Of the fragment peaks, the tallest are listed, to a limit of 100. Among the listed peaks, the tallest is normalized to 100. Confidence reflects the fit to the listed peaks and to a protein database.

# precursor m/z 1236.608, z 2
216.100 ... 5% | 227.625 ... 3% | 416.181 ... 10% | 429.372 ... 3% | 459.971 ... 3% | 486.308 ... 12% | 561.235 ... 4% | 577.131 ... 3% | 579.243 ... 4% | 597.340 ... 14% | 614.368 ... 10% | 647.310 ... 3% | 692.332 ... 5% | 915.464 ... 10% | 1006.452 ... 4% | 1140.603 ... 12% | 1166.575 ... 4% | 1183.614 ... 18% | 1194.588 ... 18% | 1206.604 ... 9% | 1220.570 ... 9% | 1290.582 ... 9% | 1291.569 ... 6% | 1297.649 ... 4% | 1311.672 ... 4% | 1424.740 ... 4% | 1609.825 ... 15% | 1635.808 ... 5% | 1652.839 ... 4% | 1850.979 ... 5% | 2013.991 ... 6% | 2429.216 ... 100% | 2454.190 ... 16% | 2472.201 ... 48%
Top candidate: TNEAYLQGQLGNPK[Carbamyl]GEDQPNKK, 0.30 / anything else, 0.70
Measured neutral mass: 2471.201 Da
Fragment matches:
* 1183.614 = y10
* 597.340 = y5-NH3
* 486.308 = y4
* 915.464 = y8
* 614.368 = y5
* 416.181 = b4
* 692.332 = b6
* 216.100 = b2
* 1635.808 = y15-NH3
* 1166.575 = y10-NH3
* 1652.839 = y15
* 579.243 = b5
* 1297.649 = y11
* 561.235 = b5-H2O

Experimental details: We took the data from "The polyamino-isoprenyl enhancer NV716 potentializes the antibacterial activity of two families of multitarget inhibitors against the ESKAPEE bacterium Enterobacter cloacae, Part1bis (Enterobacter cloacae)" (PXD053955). Sample origin: Enterobacter cloacae. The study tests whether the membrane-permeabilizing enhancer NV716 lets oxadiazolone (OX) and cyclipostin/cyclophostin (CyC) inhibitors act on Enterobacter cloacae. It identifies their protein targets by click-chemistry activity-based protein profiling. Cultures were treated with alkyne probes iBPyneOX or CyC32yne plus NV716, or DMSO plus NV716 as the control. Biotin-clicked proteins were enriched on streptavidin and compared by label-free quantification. Conditions of this sample: strain: ATCC 23355; material: cell lysate; extract: streptavidin enrichment of click-labelled proteins. The proteins were cleaved with trypsin. Instrument used: Q Exactive Plus. These are deconvoluted peaks, so an ion of higher charge, the precursor included, can appear at its 1+ m/z.